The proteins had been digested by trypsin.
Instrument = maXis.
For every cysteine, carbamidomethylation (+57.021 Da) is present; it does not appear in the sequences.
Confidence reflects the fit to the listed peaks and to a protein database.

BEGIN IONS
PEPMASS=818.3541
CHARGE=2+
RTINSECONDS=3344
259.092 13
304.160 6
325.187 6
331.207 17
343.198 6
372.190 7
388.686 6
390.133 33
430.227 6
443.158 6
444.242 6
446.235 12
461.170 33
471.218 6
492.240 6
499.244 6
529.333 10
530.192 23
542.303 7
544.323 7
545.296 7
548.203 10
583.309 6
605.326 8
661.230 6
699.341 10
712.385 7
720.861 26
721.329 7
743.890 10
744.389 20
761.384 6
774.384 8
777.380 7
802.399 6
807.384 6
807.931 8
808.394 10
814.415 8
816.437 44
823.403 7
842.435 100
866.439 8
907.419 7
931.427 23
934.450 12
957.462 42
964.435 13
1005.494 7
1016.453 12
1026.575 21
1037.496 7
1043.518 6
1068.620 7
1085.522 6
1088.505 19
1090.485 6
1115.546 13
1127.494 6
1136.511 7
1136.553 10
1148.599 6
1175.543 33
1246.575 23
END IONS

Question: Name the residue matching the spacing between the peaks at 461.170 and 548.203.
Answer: Here the gap is 87.033, a match for serine (S) with its residue mass of 87.032.

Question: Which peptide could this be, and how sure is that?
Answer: [Acetyl]-SEMASMDPEGIDGVR
Reliability: 99%

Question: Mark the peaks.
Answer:
m/z 259.09: b2+
m/z 331.21: y3+
m/z 390.13: b3+
m/z 443.16: b4-H2O+
m/z 446.24: y4+
m/z 461.17: b4+
m/z 530.19: b5-H2O+
m/z 548.20: b5+
m/z 661.23: b6-H2O+
m/z 842.44: y8+
m/z 957.46: y9+
m/z 1088.51: y10+
m/z 1175.54: y11+
m/z 1246.58: y12+

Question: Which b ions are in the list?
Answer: b2, b3, b4 and b5.

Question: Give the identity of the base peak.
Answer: The peak at m/z 842.435 is y8+: the last 8 residues (PEGIDGVR), charge 1+.